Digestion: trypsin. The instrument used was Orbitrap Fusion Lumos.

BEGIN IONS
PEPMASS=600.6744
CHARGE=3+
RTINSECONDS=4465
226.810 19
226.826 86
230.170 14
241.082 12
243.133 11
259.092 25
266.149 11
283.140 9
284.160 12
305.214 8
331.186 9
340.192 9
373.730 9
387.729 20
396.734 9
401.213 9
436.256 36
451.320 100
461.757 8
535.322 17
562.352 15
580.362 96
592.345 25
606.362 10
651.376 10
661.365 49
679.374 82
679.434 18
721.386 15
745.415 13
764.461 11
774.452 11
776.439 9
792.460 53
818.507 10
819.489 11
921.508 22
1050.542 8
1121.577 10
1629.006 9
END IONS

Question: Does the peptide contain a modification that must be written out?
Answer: Yes. Modification entry: a TMTpro tag on the N-terminus and a TMTpro tag on K11.

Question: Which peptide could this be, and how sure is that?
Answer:
  [+304.2071]-MVGSIEEAVEK[+304.2071] (99%)

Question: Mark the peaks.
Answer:
m/z 241.082: int. EE-H2O
m/z 243.133: int. IE
m/z 259.092: int. EE
m/z 305.214: whole tag
m/z 436.256: b1
m/z 451.320: y1
m/z 535.322: b2
m/z 562.352: y2-H2O
m/z 580.362: y2
m/z 592.345: b3
m/z 661.365: b4-H2O
m/z 679.374: b4
m/z 679.434: y3
m/z 764.461: a5
m/z 774.452: b5-H2O
m/z 792.460: b5
m/z 921.508: b6
m/z 1050.542: b7
m/z 1121.577: b8

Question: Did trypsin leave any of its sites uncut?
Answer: No missed cleavages.